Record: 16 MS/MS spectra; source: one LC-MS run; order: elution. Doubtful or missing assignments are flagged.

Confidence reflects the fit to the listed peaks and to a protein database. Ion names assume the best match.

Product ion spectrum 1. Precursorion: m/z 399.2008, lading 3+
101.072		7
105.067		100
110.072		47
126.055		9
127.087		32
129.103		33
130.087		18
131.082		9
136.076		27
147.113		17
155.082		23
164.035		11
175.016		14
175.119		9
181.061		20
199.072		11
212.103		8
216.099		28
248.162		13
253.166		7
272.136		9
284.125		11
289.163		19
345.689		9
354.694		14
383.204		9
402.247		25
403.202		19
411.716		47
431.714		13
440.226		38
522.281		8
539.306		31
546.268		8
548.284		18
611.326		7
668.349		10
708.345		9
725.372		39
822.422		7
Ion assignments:
289.163: y2
402.247: y3
539.306: y4
668.349: y5
725.372: y6
822.422: y7
411.716: y7 2+
440.226: y8 2+
216.099: b2
272.136: y2-NH3
522.281: y4-NH3
708.345: y6-NH3
403.202: y7-NH3 2+
431.714: y8-NH3 2+
546.268: y10-NH3 2+
199.072: b2-NH3
127.087: int. GP-CO
155.082: int. GP
212.103: int. GPG
284.125: int. PGE
101.072: Q immonium
110.072: H immonium
Candidates, best first:
- SQTGPGEHLRN	0.99
Molecular formula: C48H78N18O18
Theoretical neutral mass: 1194.5741 Da
Intensity explained: 57%
Neutral mass: 1194.581 Da
Residues whose order the peaks leave open: S1-Q2, R10-N11

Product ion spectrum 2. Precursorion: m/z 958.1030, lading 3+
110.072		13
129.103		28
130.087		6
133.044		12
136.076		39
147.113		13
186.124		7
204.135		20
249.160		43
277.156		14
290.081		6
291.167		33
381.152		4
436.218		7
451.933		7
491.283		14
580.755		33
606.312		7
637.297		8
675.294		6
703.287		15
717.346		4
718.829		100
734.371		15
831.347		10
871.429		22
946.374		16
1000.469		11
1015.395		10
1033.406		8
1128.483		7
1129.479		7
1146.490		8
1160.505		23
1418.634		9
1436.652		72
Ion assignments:
147.113: y1
718.829: y12 2+
1436.652: b14
129.103: y1-H2O
130.087: y1-NH3
1418.634: b14-H2O
133.044: C(cam) immonium
Candidates, best first:
- QGLALC(cam)TLGC(cam)MGSSEMC(cam)RDLAGEVEK	0.20
- NPC(cam)EDSFLPDTEGHTYVAFIRM(ox)EK	0.05
Neutral mass: 2871.287 Da

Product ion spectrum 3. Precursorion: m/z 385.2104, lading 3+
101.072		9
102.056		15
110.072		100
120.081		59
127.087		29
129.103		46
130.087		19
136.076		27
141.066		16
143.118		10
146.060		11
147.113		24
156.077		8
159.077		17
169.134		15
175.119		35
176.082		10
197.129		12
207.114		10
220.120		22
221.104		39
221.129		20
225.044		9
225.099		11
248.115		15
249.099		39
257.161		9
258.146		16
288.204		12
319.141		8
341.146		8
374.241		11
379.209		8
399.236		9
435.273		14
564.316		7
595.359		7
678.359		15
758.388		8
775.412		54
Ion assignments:
175.119: y1
288.204: y2
435.273: y3
564.316: y4
678.359: y5
775.412: y6
379.209: b3
758.388: y6-NH3
341.146: int. PNE
101.072: Q immonium
102.056: E immonium
110.072: H immonium
120.081: F immonium
Candidates, best first:
- LQHPNEFIR	0.99
Molecular formula: C52H80N16O14
Theoretical neutral mass: 1152.6040 Da
Intensity explained: 42%
Neutral mass: 1152.609 Da
Residues whose order the peaks leave open: L1-H3

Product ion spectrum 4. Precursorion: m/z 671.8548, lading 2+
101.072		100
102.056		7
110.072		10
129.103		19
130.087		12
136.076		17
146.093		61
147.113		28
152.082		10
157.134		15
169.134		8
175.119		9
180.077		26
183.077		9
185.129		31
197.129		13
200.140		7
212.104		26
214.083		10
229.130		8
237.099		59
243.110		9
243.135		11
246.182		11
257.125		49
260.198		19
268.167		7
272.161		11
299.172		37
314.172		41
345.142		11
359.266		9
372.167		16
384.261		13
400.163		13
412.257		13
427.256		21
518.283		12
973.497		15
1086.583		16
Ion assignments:
147.113: y1
260.198: y2
518.283: y4
973.497: y8
1086.583: y9
257.125: b2
129.103: y1-H2O
130.087: y1-NH3
101.072: a1
229.130: a2
102.056: E immonium
Candidates, best first:
- (cam)-AQINQNVEELK	0.70
Neutral mass: 1341.695 Da

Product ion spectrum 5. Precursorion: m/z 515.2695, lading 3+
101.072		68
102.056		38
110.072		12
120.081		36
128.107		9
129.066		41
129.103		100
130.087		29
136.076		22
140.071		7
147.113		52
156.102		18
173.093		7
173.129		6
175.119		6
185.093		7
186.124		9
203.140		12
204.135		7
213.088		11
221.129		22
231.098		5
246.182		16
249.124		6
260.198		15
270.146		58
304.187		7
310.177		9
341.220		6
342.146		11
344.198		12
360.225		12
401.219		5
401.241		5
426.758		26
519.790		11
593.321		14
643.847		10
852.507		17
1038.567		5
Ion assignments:
147.113: y1
260.198: y2
852.507: y7
426.758: y7 2+
1038.567: y9
519.790: y9 2+
593.321: y10 2+
643.847: y11 2+
129.066: b2
129.103: y1-H2O
130.087: y1-NH3
101.072: a2
213.088: int. ET-H2O
221.129: int. TF-CO
231.098: int. ET
249.124: int. TF
102.056: E immonium
110.072: H immonium
120.081: F immonium
Candidates, best first:
- GAETFADHREGILK	0.99
Molecular formula: C67H106N20O22
Theoretical neutral mass: 1542.7791 Da
Intensity explained: 67%
Neutral mass: 1542.787 Da
Residues whose order the peaks leave open: G1-A2, A6-D7, H8-I12

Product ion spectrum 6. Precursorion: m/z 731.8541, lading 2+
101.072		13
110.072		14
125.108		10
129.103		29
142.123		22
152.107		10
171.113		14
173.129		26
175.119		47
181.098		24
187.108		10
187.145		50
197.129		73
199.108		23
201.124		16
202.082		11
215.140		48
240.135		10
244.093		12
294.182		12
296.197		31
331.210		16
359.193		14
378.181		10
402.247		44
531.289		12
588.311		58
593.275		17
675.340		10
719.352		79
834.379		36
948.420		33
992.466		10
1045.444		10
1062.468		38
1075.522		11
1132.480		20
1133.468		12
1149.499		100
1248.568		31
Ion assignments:
175.119: y1
331.210: y3
402.247: y4
531.289: y5
588.311: y6
719.352: y7
834.379: y8
948.420: y9
1062.468: y10
1149.499: y11
1248.568: y12
215.140: b2
1045.444: y10-NH3
197.129: b2-H2O
296.197: b3-H2O
187.145: a2
173.129: int. TV-CO
187.108: int. VS
201.124: int. TV
202.082: int. SN
Candidates, best first:
- LTVSNNDMGEAGVR	0.99
Molecular formula: C58H99N19O23S
Theoretical neutral mass: 1461.6882 Da
Intensity explained: 72%
Neutral mass: 1461.694 Da
Residues whose order the peaks leave open: L1-T2, G12-V13

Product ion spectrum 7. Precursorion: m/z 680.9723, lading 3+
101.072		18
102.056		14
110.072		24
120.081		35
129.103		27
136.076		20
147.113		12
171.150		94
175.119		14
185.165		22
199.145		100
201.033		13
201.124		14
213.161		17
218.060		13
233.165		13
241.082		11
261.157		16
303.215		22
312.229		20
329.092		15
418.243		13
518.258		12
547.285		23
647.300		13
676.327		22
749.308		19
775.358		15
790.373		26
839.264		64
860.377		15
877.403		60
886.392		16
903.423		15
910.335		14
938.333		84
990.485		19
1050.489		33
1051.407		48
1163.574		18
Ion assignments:
147.113: y1
303.215: y2
418.243: y3
547.285: y4
676.327: y5
790.373: y6
877.403: y7
990.485: y8
201.033: b2
329.092: b3
839.264: b7
938.333: b8
1051.407: b9
129.103: y1-H2O
860.377: y7-NH3
910.335: a8
185.165: int. VL-CO
201.124: int. LS
213.161: int. VL
101.072: Q immonium
102.056: E immonium
110.072: H immonium
Candidates, best first:
- C(pyrocam)GQEEHDVLLSNEEDRK	0.75
Neutral mass: 2039.895 Da

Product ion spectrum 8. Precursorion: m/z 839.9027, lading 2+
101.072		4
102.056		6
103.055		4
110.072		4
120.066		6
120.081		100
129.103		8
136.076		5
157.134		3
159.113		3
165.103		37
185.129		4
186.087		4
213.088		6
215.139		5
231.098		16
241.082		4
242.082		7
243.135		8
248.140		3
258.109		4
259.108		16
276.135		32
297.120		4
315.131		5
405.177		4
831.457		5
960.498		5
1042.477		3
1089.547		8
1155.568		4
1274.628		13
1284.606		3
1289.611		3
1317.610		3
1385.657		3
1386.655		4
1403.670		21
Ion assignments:
120.066: y1
831.457: y7
960.498: y8
1089.547: y9
1274.628: y11
1403.670: y12
276.135: b2
405.177: b3
1317.610: b11
102.056: y1-H2O
231.098: y2-H2O
1385.657: y12-H2O
1386.655: y12-NH3
259.108: b2-NH3
248.140: a2
1289.611: a11
157.134: int. LA-CO
185.129: int. LA
186.087: int. GQ
215.139: int. LE-CO
243.135: int. LE
258.109: int. QE
297.120: int. QEG-H2O
315.131: int. QEG
101.072: Q immonium
120.081: F immonium
Candidates, best first:
- FQEGQEEERLALET	0.99
Molecular formula: C71H111N19O28
Theoretical neutral mass: 1677.7846 Da
Intensity explained: 76%
Neutral mass: 1677.791 Da
Residues whose order the peaks leave open: F1-Q2, G4-Q5, E8-A11, L12-E13

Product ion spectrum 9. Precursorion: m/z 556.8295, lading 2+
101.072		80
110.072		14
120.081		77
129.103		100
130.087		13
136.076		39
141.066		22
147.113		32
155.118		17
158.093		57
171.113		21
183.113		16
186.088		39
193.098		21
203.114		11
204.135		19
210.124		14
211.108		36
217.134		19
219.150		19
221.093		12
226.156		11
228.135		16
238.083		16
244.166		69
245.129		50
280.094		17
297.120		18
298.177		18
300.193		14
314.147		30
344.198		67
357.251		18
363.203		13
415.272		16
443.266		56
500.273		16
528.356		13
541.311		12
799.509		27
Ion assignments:
147.113: y1
244.166: y2
357.251: y3
799.509: y7
186.088: b2
314.147: b3
129.103: y1-H2O
130.087: y1-NH3
226.156: y2-H2O
297.120: b3-NH3
158.093: a2
344.198: int. PFV
443.266: int. PFVV
101.072: Q immonium
120.081: F immonium
Candidates, best first:
- NAQPFVVLPK	0.99
Molecular formula: C53H85N13O13
Theoretical neutral mass: 1111.6390 Da
Intensity explained: 59%
Neutral mass: 1111.644 Da
Residues whose order the peaks leave open: N1-A2, P4-V7

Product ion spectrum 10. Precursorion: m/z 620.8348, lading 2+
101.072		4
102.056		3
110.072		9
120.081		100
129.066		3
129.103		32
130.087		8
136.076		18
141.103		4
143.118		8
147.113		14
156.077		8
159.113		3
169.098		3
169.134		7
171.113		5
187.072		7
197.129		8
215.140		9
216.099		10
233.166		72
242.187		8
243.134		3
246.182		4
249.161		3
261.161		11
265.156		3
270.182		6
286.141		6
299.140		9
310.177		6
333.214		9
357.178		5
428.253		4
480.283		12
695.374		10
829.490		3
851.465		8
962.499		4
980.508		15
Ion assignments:
147.113: y1
246.182: y2
333.214: y3
480.283: y4
695.374: y6
851.465: y8
980.508: y9
261.161: b2
129.103: y1-H2O
130.087: y1-NH3
962.499: y9-H2O
233.166: a2
187.072: int. EG
215.140: int. IE-CO
216.099: int. SQ
243.134: int. IE
286.141: int. EGV
101.072: Q immonium
102.056: E immonium
120.081: F immonium
Candidates, best first:
- FIEGVSQFSVK	0.99
Molecular formula: C58H89N13O17
Theoretical neutral mass: 1239.6499 Da
Intensity explained: 73%
Neutral mass: 1239.655 Da
Residues whose order the peaks leave open: F1-I2, G4-V5, S6-Q7

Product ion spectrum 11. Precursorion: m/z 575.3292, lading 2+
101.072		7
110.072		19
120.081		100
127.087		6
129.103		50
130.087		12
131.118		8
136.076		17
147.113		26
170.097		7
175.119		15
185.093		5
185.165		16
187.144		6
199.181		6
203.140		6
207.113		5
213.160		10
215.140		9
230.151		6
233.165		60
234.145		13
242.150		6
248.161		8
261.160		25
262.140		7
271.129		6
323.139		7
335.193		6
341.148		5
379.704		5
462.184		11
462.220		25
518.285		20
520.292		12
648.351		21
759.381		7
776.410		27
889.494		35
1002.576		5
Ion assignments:
175.119: y1
520.292: y4
648.351: y5
776.410: y6
889.494: y7
1002.576: y8
261.160: b2
759.381: y6-NH3
379.704: y6-H2O 2+
233.165: a2
242.150: int. LQ
101.072: Q immonium
120.081: F immonium
Candidates, best first:
- FLLQQTMLR	0.99
Molecular formula: C52H88N14O13S
Theoretical neutral mass: 1148.6376 Da
Intensity explained: 50%
Neutral mass: 1148.644 Da
Residues whose order the peaks leave open: T6-L8

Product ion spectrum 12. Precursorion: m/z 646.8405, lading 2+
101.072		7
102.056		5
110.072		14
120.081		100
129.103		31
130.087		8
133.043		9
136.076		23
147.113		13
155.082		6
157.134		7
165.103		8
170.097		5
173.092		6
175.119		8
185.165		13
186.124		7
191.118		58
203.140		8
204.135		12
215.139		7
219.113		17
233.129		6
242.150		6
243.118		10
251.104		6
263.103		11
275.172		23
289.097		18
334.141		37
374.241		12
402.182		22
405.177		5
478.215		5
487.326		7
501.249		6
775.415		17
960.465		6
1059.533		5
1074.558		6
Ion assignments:
147.113: y1
204.135: y2
275.172: y3
374.241: y4
487.326: y5
775.415: y7
1074.558: y10
219.113: b2
334.141: b3
405.177: b4
129.103: y1-H2O
130.087: y1-NH3
186.124: y2-H2O
191.118: a2
242.150: int. QL
263.103: int. FD
289.097: int. C(cam)Q
402.182: int. IC(cam)Q
501.249: int. C(cam)QLV
101.072: Q immonium
120.081: F immonium
133.043: C(cam) immonium
Candidates, best first:
- AFDAIC(cam)QLVAGK	0.99
Molecular formula: C57H93N15O17S
Theoretical neutral mass: 1291.6595 Da
Intensity explained: 74%
Neutral mass: 1291.666 Da
Residues whose order the peaks leave open: A1-F2, C6-Q7

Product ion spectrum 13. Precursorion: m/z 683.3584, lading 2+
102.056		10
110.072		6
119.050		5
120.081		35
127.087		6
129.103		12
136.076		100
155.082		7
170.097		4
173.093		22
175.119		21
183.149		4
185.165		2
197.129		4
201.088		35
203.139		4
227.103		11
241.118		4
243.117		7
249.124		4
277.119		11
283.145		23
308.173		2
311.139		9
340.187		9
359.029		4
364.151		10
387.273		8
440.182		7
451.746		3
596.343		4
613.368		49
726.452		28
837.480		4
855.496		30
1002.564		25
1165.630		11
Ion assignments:
175.119: y1
387.273: y3
613.368: y5
726.452: y6
855.496: y7
1002.564: y8
1165.630: y9
201.088: b2
364.151: b3
596.343: y5-NH3
837.480: y7-H2O
173.093: a2
227.103: int. PE
249.124: int. FE-CO
277.119: int. FE
283.145: int. YF-CO
311.139: int. YF
340.187: int. ELP
440.182: int. EYF
102.056: E immonium
120.081: F immonium
136.076: Y immonium
Candidates, best first:
- AEYFELPELVR	0.99
Molecular formula: C64H96N14O19
Theoretical neutral mass: 1364.6976 Da
Intensity explained: 86%
Neutral mass: 1364.702 Da
Residues whose order the peaks leave open: A1-E2, P7-E8, L9-V10

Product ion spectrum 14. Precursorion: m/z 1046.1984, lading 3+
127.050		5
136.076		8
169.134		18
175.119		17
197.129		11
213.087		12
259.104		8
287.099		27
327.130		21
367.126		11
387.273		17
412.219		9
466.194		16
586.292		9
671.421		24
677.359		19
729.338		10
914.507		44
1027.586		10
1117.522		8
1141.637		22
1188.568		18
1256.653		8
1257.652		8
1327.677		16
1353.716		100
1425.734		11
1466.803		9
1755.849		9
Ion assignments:
175.119: y1
387.273: y3
671.421: y6
914.507: y8
1027.586: y9
1141.637: y10
1256.653: y11
1353.716: y12
677.359: y12 2+
1466.803: y13
1327.677: y23 2+
1425.734: y25 2+
287.099: b3
729.338: b13 2+
367.126: b4-NH3
466.194: b5-NH3
259.104: a3
169.134: int. PV-CO
197.129: int. PV
213.087: int. PD
327.130: int. PDN
1257.652: y11 isotope
Candidates, best first:
- N(deam)GNPVAENFRVEEVNLPDNINEGQVLVR	0.70
- NGN(deam)PVAENFRVEEVNLPDNINEGQVLVR	0.20
Neutral mass: 3135.573 Da

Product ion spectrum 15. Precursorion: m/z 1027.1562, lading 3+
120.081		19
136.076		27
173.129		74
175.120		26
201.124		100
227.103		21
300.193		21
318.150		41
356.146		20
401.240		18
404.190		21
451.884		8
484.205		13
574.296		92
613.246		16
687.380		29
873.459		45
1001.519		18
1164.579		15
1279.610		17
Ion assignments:
175.120: y1
404.190: y3
574.296: y5
687.380: y6
873.459: y7
1001.519: y8
1164.579: y9
1279.610: y10
201.124: b2
300.193: b3
401.240: b4
173.129: a2
227.103: int. PE
356.146: int. PEE
484.205: int. PEEQ
613.246: int. PEEQE
120.081: F immonium
136.076: Y immonium
Candidates, best first:
- SIVTPEEQEFVNNNAQDYQWIGLNDR	0.90
Molecular formula: C134H199N37O47
Theoretical neutral mass: 3078.4319 Da
Intensity explained: 92%
Neutral mass: 3078.447 Da
Residues whose order the peaks leave open: S1-I2, P5-Q16, G22-L23, N24-D25

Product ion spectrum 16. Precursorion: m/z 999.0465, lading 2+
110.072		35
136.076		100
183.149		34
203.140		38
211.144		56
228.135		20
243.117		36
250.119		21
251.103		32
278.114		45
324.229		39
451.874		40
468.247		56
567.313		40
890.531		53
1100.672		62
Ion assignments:
468.247: y4
567.313: y5
890.531: y8
1100.672: y10
251.103: b2
183.149: int. PL-CO
211.144: int. PL
228.135: int. IN
250.119: int. NY-CO
278.114: int. NY
324.229: int. LPL
136.076: Y immonium
Candidates, best first:
- YSINYGQAPLPLLVGYTK	0.90
Molecular formula: C95H145N21O26
Theoretical neutral mass: 1996.0670 Da
Intensity explained: 79%
Neutral mass: 1996.078 Da
Residues whose order the peaks leave open: Y1-S2, I3-A8, P9-L10, P11-L13, G15-K18

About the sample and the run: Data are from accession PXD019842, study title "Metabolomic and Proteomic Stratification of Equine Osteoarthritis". The sample originates from Equus caballus. Sample details: material: synovial fluid; extract: ProteoMiner depleted. The sample was digested using trypsin. What were the spectra measured on? Q Exactive.